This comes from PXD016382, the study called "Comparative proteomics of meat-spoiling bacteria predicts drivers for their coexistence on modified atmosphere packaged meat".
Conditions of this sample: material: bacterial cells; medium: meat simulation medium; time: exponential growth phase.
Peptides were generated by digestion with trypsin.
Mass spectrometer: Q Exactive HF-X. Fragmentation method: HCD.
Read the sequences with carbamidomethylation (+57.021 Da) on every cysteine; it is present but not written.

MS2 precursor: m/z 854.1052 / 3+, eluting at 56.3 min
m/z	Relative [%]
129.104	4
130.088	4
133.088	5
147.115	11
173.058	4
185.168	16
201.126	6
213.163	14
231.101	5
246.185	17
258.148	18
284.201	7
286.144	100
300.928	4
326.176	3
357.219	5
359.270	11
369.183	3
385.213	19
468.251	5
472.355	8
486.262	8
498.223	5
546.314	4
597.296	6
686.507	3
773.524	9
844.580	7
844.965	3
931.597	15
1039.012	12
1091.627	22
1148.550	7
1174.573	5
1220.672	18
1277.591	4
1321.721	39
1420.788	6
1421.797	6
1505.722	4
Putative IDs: {"VLAAEPDLFVLDEPTTGMDKENR": 0.60}
Precursor neutral mass: 2559.294 Da
Explained peaks:
185.168	a2
213.163	b2
284.201	b3
1039.012	y18++
1148.550	y10
1174.573	y21++
1277.591	y11
1505.722	y13
Probably mixed in: DGLVTECSASTLLIVK, 2+, precursor 853.47. Ions: y1 147.115, b2 173.058, y2 246.185, b3 286.144, y3 359.270, b4 385.213, y4 472.355, b5 486.262, y7 773.524, y9 931.597, y10 1091.627, y11 1220.672, y12 1321.721, y13 1420.788